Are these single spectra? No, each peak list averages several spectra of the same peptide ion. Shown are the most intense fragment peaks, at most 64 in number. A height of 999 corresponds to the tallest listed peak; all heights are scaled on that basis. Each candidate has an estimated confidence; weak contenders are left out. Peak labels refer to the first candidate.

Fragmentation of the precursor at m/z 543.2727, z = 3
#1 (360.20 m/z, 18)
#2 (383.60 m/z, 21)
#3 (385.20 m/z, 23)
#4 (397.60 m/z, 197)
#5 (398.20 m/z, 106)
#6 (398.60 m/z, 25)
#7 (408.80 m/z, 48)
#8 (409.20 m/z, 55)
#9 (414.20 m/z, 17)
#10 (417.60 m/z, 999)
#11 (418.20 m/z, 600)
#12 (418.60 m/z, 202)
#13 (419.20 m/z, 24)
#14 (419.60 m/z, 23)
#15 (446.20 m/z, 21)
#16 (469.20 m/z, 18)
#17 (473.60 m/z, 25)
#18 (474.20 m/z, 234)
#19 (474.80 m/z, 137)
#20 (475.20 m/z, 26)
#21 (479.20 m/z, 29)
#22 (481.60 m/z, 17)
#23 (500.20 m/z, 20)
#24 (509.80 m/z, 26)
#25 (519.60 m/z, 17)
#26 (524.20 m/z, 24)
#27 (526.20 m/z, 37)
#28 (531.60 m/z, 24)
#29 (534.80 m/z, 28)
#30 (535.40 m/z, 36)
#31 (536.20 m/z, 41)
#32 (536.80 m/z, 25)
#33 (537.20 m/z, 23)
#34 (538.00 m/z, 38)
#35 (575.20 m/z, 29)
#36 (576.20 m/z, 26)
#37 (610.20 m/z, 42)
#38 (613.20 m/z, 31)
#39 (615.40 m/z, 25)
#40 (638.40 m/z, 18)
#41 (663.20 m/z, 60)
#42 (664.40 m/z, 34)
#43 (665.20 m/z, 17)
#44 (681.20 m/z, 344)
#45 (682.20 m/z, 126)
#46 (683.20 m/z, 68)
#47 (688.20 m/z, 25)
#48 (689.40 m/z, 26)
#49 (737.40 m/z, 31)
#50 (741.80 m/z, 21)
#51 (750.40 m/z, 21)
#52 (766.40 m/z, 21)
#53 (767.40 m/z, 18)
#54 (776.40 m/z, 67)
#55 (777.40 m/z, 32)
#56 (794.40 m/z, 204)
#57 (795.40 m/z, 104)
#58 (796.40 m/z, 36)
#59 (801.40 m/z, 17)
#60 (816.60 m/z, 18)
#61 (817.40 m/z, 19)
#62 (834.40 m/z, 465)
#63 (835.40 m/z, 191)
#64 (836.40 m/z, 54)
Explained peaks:
mz,ion
535.40,y4
737.40,y6
834.40,y7
417.60,y7 2+
474.20,y8 2+
479.20,b4
610.20,b5
681.20,b6
794.40,b7
397.60,b7 2+
682.20,b6 M+1
795.40,b7 M+1
835.40,y7 M+1
Peptide call: YSEVMALPDSFIQK - very strong
PTMs: none | Calculated mass: 1626.7963 Da | Cleavages seen: 6 of 13

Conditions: Species sampled: Danio rerio. Fragmentation = CID. Fragment tolerance: 0.5 m/z.